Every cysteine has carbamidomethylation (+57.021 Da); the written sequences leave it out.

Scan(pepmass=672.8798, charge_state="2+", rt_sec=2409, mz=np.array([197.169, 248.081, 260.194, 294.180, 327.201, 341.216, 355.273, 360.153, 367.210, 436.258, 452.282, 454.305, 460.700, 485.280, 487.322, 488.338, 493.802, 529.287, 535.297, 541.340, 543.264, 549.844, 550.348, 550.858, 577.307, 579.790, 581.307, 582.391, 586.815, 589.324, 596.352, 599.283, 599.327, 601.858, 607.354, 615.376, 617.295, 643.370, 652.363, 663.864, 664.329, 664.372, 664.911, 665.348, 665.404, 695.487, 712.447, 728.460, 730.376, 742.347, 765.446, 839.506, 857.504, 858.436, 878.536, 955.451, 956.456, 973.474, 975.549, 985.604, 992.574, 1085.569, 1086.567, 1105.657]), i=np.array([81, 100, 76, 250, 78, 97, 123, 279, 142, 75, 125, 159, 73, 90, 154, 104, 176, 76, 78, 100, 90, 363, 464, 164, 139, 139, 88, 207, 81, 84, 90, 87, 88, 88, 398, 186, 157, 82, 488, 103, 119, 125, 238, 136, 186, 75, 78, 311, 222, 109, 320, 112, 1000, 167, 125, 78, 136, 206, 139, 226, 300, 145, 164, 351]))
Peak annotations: 260.194 [y2 +IK] | 487.322 [y4 +NL] | 615.376 [y5 +Q] | 728.460 [y6 +I] | 857.504 [y7 +E] | 985.604 [y8 +K] | 549.844 [y9^2 +L] | 607.354 [y10^2 +D] | 360.153 [b3 +MDL] | 617.295 [b5 +KE] | 730.376 [b6 +I] | 858.436 [b7 +Q] | 1085.569 [b9 +NL] | 839.506 [y7-18] | 541.340 [y9-17^2] | 599.283 [b5-18] | 955.451 [b8-17] | 663.864 [p-18^2] | 664.372 [p-17^2] | 341.216 [internal NLI] | 550.348 [y9^2 isotope] | 1086.567 [b9 isotope]
Best match: MDLKEIQNLIK
Match probability: 99%
Modifications: none
Formula: C59H105N15O18S
Monoisotopic mass: 1343.7483 Da
Error: -2.4 ppm

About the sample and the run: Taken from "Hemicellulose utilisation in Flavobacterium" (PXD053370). The sample was taken from Flavobacterium sp. F52. Experimental condition: material: whole cells; medium: minimal A medium with glucose. The enzyme used for digestion was trypsin. Measurements were performed with Orbitrap Fusion as the instrument.